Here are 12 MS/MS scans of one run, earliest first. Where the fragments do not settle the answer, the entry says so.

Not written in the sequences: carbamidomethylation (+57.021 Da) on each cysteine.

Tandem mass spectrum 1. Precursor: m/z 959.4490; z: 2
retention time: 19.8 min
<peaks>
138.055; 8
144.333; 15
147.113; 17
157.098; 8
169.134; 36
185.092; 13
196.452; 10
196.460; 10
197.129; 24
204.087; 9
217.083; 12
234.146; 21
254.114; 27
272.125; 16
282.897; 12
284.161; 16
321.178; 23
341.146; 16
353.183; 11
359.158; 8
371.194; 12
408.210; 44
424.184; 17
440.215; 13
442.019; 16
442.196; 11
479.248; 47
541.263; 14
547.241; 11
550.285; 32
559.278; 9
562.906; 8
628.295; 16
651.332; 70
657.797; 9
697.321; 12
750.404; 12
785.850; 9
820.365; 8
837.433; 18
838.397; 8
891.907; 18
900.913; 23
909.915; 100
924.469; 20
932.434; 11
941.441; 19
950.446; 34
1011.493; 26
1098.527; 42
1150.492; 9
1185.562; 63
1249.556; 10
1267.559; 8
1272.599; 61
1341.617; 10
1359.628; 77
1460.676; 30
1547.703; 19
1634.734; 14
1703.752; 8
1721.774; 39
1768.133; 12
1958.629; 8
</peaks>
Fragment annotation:
y1: 147.113
int PS-CO: 157.098
a2: 169.134
int PS: 185.092
b2: 197.129
y2: 234.146
int PSS-H2O: 254.114
int PSS: 272.125
b3: 284.161
y3: 321.178
b4-H2O: 353.183
int PSSS: 359.158
b4: 371.194
y4: 408.210
b5-H2O: 440.215
y5: 479.248
b6-H2O: 541.263
int PSSSTS: 547.241
y6: 550.285
b6: 559.278
b7-H2O: 628.295
y7: 651.332
y8: 750.404
b9: 820.365
y9: 837.433
y20-H2O++: 900.913
y20++: 909.915
y10: 924.469
p-H2O++: 950.446
y11: 1011.493
y12: 1098.527
b13-H2O: 1150.492
y13: 1185.562
b14-H2O: 1249.556
b14: 1267.559
y14: 1272.599
y15-H2O: 1341.617
y15: 1359.628
y16: 1460.676
y17: 1547.703
y18: 1634.734
y19-H2O: 1703.752
y19: 1721.774
Putative peptide: VPSSSTSSSSSSSVTAASSSK
Certainty: firm
Close rivals: none

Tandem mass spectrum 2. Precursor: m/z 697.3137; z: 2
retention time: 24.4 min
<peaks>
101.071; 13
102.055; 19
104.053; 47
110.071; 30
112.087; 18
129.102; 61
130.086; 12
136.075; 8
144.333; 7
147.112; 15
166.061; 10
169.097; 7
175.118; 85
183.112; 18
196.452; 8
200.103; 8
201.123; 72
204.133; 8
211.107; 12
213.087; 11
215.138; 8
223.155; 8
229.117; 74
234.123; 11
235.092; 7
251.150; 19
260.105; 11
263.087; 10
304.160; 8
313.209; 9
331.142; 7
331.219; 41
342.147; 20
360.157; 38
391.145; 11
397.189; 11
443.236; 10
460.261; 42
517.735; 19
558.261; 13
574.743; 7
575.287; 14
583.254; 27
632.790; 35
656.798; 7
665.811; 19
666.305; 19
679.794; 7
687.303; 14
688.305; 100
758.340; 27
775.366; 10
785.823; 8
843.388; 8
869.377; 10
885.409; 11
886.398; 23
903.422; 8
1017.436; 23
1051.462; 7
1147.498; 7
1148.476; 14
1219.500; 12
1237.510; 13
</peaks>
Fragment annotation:
imm(Q): 101.071
a1: 102.055
imm(M): 104.053
imm(R-NH3): 112.087
y1: 175.118
int QA: 200.103
a2: 201.123
b2-H2O: 211.107
b2: 229.117
int MM-CO: 235.092
int MQ: 260.105
int MM: 263.087
y2-H2O: 313.209
int MQA: 331.142
y2: 331.219
b3-H2O: 342.147
b3: 360.157
int MMQ: 391.145
y3-NH3: 443.236
y3: 460.261
y8++: 517.735
y4-NH3: 558.261
y9-NH3++: 574.743
y4: 575.287
y9++: 583.254
y10++: 632.790
y5-NH3: 687.303
p-H2O++: 688.305
y6-NH3: 758.340
y6: 775.366
y7-H2O: 885.409
y7-NH3: 886.398
y7: 903.422
y8-NH3: 1017.436
y9-H2O: 1147.498
y9-NH3: 1148.476
b10: 1219.500
Putative peptide: EVMMQAEDERR
Certainty: firm
Close rivals: none

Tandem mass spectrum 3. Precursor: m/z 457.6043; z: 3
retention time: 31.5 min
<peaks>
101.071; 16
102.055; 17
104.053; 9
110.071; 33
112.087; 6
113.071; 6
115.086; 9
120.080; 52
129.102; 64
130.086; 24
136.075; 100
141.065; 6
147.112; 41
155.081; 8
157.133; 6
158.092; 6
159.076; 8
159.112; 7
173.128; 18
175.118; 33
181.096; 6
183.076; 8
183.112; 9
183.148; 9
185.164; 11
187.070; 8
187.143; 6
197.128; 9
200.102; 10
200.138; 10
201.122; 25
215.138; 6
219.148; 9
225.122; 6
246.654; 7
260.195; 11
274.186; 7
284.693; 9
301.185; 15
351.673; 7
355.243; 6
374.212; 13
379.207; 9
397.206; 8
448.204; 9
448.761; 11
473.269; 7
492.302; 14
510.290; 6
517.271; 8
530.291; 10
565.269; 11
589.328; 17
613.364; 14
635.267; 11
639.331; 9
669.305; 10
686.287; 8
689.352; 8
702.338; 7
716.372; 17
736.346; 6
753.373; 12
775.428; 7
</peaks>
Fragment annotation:
imm(Q): 101.071
imm(E): 102.055
b2++: 129.102
y1-NH3: 130.086
y1: 147.112
b8++: 448.761
y5: 589.328
y7: 775.428
Putative peptide: KKEPLSVNLQSK
Certainty: good
Close rivals: none

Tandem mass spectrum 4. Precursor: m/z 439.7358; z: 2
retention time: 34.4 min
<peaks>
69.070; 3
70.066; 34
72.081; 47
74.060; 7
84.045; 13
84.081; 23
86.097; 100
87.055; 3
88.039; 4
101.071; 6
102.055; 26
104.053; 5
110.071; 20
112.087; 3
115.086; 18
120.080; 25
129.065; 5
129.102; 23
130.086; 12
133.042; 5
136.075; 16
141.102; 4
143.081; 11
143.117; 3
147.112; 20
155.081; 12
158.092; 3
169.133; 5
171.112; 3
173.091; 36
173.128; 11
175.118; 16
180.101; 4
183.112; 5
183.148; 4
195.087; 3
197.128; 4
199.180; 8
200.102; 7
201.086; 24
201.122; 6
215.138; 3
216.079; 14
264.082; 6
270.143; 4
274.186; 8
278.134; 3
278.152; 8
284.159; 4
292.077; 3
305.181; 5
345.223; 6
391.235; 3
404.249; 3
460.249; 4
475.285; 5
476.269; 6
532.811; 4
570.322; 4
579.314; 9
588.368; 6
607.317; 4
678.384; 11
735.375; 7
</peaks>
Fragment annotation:
imm(V): 72.081
imm(T): 74.060
imm(E-H2O): 84.045
imm(K-NH3): 84.081
imm(L/I): 86.097
imm(E): 102.055
imm(M): 104.053
y1-H2O: 129.102
y1-NH3: 130.086
y1: 147.112
a2: 173.091
b2: 201.086
y2: 278.152
y3: 391.235
y5: 579.314
y6: 678.384
Putative peptide: AEVSTLMK
Certainty: firm
Close rivals: none

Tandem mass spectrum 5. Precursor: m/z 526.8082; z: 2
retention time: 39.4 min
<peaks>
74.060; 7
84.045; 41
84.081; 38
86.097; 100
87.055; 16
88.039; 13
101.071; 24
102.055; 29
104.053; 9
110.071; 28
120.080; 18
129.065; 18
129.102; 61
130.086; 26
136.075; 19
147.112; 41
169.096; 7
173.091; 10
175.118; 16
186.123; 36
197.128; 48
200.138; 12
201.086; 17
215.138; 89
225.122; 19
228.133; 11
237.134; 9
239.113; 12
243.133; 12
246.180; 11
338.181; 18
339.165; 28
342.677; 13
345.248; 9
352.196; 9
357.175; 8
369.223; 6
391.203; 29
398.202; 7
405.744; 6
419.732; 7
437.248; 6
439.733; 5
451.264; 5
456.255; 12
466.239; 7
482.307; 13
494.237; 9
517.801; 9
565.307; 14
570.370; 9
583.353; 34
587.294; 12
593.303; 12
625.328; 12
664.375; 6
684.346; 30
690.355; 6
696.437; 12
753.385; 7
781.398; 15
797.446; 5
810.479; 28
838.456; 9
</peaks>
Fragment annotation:
imm(T): 74.060
imm(E-H2O): 84.045
imm(K-NH3): 84.081
imm(L/I): 86.097
imm(N): 87.055
a1: 102.055
imm(H): 110.071
y1-H2O: 129.102
y1-NH3: 130.086
y1: 147.112
int IN-CO: 200.138
a2: 215.138
b2-H2O: 225.122
int IN: 228.133
int HV: 237.134
int TH: 239.113
b2: 243.133
y2: 246.180
int THV: 338.181
b3-H2O: 339.165
y3: 345.248
int ITH: 352.196
b3: 357.175
y7++: 405.744
int THVV: 437.248
int ITHV: 451.264
int NITH: 466.239
y4: 482.307
p-H2O++: 517.801
y5: 583.353
b6-H2O: 690.355
y6: 696.437
y7: 810.479
Putative peptide: EINITHVVK
Certainty: firm
Close rivals: none

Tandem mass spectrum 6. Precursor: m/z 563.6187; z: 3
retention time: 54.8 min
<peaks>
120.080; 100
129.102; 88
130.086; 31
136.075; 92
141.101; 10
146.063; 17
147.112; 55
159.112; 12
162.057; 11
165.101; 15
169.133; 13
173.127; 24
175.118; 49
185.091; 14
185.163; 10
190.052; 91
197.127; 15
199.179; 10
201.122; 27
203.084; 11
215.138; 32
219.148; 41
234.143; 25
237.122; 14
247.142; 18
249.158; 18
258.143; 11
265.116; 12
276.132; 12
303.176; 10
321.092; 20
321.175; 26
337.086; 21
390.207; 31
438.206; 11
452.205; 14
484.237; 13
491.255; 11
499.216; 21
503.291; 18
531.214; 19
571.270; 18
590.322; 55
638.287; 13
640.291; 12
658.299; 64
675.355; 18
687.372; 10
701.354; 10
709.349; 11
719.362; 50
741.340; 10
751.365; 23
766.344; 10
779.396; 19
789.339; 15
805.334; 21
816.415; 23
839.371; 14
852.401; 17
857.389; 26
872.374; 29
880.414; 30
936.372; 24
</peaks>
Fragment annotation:
y1: 175.118
y2: 303.176
y3: 390.207
y4: 503.291
y5: 590.322
y6-H2O: 701.354
y6: 719.362
y15++: 779.396
b9-H2O: 839.371
b9: 857.389
Putative peptide: MGGRPSPSSLESLSQR
Certainty: firm
Close rivals: none

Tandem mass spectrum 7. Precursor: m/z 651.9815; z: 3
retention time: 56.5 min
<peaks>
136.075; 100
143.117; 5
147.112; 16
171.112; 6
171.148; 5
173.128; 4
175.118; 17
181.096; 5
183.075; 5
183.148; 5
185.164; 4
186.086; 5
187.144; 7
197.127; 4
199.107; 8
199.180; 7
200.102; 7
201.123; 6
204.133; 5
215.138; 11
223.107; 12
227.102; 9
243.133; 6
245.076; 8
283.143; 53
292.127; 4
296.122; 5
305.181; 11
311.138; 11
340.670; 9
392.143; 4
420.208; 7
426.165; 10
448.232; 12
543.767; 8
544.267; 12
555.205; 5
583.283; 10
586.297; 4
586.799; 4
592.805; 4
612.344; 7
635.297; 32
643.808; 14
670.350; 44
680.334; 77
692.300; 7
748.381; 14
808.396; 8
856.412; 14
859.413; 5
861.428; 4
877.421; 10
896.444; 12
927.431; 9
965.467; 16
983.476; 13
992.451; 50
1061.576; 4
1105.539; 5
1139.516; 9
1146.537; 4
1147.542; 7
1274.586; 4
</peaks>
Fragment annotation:
imm(Y): 136.075
y1: 175.118
int PE-CO: 199.107
int PE: 227.102
int YQ: 292.127
y6++: 340.670
y5: 583.283
b6: 670.350
y6: 680.334
y7: 808.396
b8: 896.444
b9-H2O: 965.467
b9: 983.476
b10: 1146.537
b11: 1274.586
Putative peptide: LRVEGDPESYQPGSTYR
Certainty: good
Close rivals: none
Likely also present: YFDEISQDTGK [z=2] - y1 147.112, y2 204.133, y3 305.181, b2 311.138, y4 420.208, b3 426.165, b4 555.205, y6 635.297, y7 748.381, y8 877.421, y9 992.451, y10 1139.516

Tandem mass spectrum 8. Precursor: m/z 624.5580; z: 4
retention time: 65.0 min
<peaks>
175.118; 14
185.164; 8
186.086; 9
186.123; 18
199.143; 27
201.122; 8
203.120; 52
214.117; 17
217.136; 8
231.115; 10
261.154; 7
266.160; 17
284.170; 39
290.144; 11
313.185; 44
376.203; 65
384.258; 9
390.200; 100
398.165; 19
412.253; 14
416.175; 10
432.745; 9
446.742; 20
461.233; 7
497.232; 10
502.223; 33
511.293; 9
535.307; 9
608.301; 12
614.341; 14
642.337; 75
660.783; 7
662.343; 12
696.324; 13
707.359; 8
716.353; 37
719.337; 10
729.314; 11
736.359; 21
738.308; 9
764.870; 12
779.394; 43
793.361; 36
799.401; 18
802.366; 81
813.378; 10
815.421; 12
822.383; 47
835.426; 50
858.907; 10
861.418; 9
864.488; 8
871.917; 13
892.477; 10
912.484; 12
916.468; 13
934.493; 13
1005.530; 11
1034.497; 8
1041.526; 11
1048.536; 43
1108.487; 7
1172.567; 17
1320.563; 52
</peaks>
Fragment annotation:
y2-H2O: 266.160
y2: 284.170
b7++: 390.200
b8++: 446.742
b5: 511.293
b11-H2O++: 608.301
a6: 614.341
b6: 642.337
y11++: 696.324
b7: 779.394
y13-H2O++: 793.361
y13++: 802.366
y14++: 858.907
b8: 892.477
Putative peptide: GRPVTMHIPDEQRESYSIDHK
Certainty: good
Close rivals: none

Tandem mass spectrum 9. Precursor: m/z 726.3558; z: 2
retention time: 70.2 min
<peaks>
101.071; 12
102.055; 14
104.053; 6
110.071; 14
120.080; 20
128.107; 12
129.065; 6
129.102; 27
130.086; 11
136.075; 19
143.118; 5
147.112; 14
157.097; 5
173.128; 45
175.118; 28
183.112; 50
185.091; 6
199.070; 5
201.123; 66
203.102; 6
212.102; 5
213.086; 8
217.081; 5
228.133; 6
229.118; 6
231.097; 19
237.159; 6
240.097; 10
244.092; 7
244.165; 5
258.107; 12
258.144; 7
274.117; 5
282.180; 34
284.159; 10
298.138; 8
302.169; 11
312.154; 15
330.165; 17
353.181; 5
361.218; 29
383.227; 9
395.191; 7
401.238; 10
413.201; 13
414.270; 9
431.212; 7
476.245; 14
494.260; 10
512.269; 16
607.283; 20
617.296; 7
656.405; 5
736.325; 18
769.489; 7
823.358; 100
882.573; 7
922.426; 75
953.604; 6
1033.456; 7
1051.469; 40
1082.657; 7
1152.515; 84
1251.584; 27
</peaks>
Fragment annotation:
imm(E): 102.055
imm(M): 104.053
a2: 173.128
y1: 175.118
b2-H2O: 183.112
int SE-H2O: 199.070
b2: 201.123
int TE-CO: 203.102
int TE-H2O: 213.086
int SE: 217.081
int EV: 229.118
int TE: 231.097
b3-H2O: 282.180
int TVT-H2O: 284.159
int TVT: 302.169
int VTE-H2O: 312.154
int VTE: 330.165
y3: 361.218
b4-H2O: 383.227
b4: 401.238
int TVTE: 431.212
y4: 476.245
b5-H2O: 512.269
y5: 607.283
y11-H2O++: 617.296
y6: 736.325
y7: 823.358
y8: 922.426
y9-H2O: 1033.456
y9: 1051.469
y10: 1152.515
y11: 1251.584
Putative peptide: VTVTEVSEMDSVR
Certainty: firm
Close rivals: none

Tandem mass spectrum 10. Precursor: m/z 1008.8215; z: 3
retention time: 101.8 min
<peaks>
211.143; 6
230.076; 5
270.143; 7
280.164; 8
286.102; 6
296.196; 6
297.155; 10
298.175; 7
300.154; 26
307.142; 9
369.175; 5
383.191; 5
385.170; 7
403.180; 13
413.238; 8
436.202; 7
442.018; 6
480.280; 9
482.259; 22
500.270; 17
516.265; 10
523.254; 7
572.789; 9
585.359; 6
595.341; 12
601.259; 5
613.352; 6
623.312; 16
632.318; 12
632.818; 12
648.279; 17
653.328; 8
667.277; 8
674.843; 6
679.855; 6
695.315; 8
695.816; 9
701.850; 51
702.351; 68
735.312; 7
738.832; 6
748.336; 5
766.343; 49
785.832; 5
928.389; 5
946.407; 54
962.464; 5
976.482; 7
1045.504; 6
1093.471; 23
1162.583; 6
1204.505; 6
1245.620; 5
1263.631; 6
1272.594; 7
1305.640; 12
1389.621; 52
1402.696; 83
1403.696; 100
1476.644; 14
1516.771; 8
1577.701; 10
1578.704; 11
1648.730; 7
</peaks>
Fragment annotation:
int PLS-H2O: 280.164
int PAQ: 297.155
int PLS: 298.175
y4: 436.202
b10-H2O++: 523.254
b11-H2O++: 572.789
b12-H2O++: 623.312
b12++: 632.318
b12++ iso1: 632.818
y6: 648.279
b6: 667.277
b13-H2O++: 679.855
y13++: 695.315
y13++ iso1: 695.816
y7: 735.312
y14++: 738.832
b7-H2O: 748.336
b7: 766.343
y9-H2O: 928.389
y9: 946.407
b9: 976.482
b10-H2O: 1045.504
y10: 1093.471
b11: 1162.583
y11-NH3: 1204.505
b12-H2O: 1245.620
b12: 1263.631
y13: 1389.621
y14: 1476.644
y15: 1577.701
y15 iso1: 1578.704
y16: 1648.730
Putative peptide: GEHTQNVPLSVTLATSPAQFPNSPDSSDK
Certainty: firm
Close rivals: none

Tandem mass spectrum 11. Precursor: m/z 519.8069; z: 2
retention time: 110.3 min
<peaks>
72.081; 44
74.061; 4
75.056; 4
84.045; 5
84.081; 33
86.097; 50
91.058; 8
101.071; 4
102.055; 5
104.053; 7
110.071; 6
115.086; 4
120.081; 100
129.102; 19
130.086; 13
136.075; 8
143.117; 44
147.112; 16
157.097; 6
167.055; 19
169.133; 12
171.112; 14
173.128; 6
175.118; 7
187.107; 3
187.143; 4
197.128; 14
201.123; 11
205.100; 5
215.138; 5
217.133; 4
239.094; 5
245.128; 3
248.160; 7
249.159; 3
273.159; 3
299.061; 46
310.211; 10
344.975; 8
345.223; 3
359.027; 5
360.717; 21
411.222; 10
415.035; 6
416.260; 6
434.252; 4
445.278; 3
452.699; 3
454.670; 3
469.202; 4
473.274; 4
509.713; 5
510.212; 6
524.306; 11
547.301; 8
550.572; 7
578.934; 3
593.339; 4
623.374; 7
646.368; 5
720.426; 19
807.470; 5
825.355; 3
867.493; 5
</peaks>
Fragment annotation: no ion series assigned
Putative peptide: unidentified

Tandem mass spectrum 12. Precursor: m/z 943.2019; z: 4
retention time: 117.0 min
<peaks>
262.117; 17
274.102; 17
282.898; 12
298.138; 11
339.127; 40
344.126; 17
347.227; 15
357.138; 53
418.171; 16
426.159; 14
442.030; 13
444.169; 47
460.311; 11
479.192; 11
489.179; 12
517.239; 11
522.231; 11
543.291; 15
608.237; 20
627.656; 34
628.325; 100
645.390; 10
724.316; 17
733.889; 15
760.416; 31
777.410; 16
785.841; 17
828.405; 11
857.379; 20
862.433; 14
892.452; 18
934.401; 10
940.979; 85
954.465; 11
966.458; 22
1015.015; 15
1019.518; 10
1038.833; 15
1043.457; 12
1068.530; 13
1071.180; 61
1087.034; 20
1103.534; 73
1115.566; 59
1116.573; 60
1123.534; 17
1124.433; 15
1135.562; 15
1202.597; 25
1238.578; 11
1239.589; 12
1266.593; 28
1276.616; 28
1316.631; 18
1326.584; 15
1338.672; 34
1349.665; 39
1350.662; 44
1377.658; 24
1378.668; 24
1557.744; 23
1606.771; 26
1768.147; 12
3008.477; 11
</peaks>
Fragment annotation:
b3: 274.102
b4-H2O: 357.138
b5-H2O: 444.169
int PPGYK: 543.291
y16+++: 627.656
y12++: 733.889
y15++: 892.452
y16++: 940.979
y8: 966.458
y28+++: 1038.833
y29+++: 1071.180
y30+++: 1103.534
b13: 1238.578
b13 iso1: 1239.589
y22++: 1266.593
y11: 1338.672
y28++: 1557.744
Putative peptide: [+42.0106]-SGSTSPPPSAEVVGTEGCFPPGYKPFKPEEHGLER
Certainty: good
Close rivals: none

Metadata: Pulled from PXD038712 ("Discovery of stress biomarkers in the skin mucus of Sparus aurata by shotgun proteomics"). Sample organism: Sparus aurata. Digested with trypsin. Acquisition instrument: Q Exactive.